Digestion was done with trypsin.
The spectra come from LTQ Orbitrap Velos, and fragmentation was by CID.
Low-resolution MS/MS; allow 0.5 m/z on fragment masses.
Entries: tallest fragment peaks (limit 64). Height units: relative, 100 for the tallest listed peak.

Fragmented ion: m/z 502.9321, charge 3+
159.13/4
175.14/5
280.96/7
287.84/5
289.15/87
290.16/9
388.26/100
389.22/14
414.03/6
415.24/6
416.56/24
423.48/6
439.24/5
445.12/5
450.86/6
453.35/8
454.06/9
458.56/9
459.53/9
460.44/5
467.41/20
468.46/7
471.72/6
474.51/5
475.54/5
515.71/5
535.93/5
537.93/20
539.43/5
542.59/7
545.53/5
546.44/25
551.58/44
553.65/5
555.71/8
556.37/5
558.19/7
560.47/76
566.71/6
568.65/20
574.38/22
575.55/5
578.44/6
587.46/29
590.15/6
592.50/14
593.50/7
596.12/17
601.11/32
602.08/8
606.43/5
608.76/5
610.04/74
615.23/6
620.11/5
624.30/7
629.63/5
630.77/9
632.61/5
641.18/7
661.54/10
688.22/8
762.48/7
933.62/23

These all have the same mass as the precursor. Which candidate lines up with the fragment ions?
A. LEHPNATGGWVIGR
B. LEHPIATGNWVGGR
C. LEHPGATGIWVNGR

Select B (LEHPIATGNWVGGR). Matched b and y ions: 7 for A, 17 for B and 4 for C.

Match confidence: 99%
Explained peaks: 159.13 imm(W); 175.14 y1; 289.15 y3; 388.26 y4; 389.22 y4 M+1; 467.41 b9^2; 551.58 b10-H2O^2; 560.47 b10^2; 574.38 y5; 575.55 y5 M+1; 601.11 b11-H2O^2; 610.04 b11^2; 661.54 b6; 688.22 y6; 762.48 b7; 933.62 b9